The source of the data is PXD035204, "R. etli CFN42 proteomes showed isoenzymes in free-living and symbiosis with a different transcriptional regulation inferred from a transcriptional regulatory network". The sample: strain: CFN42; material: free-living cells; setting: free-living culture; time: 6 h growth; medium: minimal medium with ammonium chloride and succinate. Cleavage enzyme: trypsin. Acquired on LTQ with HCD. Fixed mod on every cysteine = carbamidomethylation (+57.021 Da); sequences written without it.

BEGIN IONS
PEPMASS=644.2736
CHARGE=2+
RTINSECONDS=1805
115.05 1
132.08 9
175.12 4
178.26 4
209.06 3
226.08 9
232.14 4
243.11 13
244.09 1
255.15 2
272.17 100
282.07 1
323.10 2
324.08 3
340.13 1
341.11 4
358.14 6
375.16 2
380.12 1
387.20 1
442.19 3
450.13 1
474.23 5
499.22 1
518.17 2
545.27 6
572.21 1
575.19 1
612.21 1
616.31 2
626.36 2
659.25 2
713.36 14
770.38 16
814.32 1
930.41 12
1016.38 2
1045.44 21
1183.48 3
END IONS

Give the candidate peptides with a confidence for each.
NQDCGPAASDPR
Est. probability: 99%

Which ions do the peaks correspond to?
175.12 (y1); 272.17 (y2); 387.20 (y3); 474.23 (y4); 545.27 (y5); 616.31 (y6); 713.36 (y7); 770.38 (y8); 930.41 (y9); 1045.44 (y10); 243.11 (b2); 358.14 (b3); 518.17 (b4); 575.19 (b5); 814.32 (b8); 1016.38 (b10); 255.15 (y2-NH3); 226.08 (b2-NH3); 340.13 (b3-H2O); 341.11 (b3-NH3); 244.09 (internal-QD); 442.19 (internal-PAASD)

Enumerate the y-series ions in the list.
y1, y2, y3, y4, y5, y6, y7, y8, y9 and y10.

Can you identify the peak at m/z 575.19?
m/z 575.19 is due to b5, that is, the first 5 residues (NQDCG), charge 1+.